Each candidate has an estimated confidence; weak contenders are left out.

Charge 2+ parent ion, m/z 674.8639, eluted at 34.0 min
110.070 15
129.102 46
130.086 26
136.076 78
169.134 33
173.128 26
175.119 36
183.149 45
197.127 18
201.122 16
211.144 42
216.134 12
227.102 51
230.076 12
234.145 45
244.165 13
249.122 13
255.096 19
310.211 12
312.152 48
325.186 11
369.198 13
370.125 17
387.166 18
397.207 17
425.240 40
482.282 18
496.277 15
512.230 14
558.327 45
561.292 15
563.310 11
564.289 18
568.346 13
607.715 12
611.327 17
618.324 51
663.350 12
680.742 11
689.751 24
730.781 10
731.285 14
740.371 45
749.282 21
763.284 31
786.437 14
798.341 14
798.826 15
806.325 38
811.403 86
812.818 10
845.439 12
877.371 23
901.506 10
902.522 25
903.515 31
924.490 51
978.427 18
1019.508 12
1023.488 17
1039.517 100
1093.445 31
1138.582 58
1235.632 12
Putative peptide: LPVDLAEELGHR
How sure: near certain
Formula: C59H97N17O19; Error: -1.0 ppm; Bond coverage: 10 of 11; Precursor neutral mass: 1347.713 Da; Order taken from the database: G10-H11
Explained peaks: imm. H (110.070); y1 (175.119); a2 (183.149); b2 (211.144); b3 (310.211); y3 (369.198); y7-H2O++ (397.207); b4 (425.240); y4 (482.282); int PVDLA (496.277); y10-NH3++ (561.292); y5 (611.327); y11++ (618.324); y6 (740.371); y7 (811.403); y8 (924.490); y9 (1039.517); y10 (1138.582); y11 (1235.632)

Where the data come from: The digestion used trypsin. MS/MS on Orbitrap Fusion Lumos, fragmentation by HCD.